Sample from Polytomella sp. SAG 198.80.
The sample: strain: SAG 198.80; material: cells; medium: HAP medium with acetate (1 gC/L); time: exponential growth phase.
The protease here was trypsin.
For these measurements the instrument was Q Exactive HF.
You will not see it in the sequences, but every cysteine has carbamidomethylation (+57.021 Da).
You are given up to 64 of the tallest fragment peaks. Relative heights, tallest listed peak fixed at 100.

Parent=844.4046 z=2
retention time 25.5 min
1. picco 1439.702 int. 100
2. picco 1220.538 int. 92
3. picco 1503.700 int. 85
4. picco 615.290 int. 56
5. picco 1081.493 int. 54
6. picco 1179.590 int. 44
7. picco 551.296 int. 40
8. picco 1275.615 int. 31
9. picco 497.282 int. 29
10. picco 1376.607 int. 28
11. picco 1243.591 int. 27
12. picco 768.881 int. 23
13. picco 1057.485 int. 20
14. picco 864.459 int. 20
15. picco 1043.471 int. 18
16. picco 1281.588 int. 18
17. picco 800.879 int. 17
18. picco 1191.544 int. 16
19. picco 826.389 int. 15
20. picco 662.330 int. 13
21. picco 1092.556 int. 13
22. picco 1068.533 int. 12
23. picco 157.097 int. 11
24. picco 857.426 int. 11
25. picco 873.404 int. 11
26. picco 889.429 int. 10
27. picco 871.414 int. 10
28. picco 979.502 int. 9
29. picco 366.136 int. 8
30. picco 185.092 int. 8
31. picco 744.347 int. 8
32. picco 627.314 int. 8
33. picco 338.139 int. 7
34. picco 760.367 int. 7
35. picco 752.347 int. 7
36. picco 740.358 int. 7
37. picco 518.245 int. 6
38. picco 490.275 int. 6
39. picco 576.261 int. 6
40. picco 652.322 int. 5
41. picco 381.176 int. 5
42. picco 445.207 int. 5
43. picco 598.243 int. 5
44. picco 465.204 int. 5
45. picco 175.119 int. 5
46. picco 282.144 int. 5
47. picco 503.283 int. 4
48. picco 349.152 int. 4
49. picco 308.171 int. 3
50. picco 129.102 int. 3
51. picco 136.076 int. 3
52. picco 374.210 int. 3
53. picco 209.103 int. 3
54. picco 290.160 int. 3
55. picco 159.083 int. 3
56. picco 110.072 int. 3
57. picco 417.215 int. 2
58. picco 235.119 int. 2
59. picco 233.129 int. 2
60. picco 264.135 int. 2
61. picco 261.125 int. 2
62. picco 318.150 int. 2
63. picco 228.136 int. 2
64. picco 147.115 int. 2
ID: SPPYSLDALEPHM(+15.99)SK
Reliability: 99%
Other possibilities: n/a
Formula: C74H114N18O25S
Theoretical neutral mass: 1686.7923 Da
Precursor mass error: +1.4 ppm
Share of listed intensity explained: 53%
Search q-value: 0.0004
Neutral mass: 1686.795 Da
Order not fixed by the main ion series: S5-L6, D7-A8, M13-S14
Matched peaks:
1439.702	y13-CH4SO
1503.700	y13
615.290	y5
1179.590	y11-CH4SO
551.296	y5-CH4SO
1243.591	y11
768.881	y14-CH4SO 2+
864.459	y8-CH4SO
1043.471	y9
800.879	y14 2+
157.097	a2
857.426	y7
185.092	b2
744.347	y6
627.314	b6-H2O
752.347	y13 2+
518.245	y4
576.261	PYSLD internal
381.176	y3
445.207	b4
282.144	b3
129.102	y1-H2O
136.076	imm. Y
110.072	imm. H
417.215	a4
264.135	b3-H2O
147.115	y1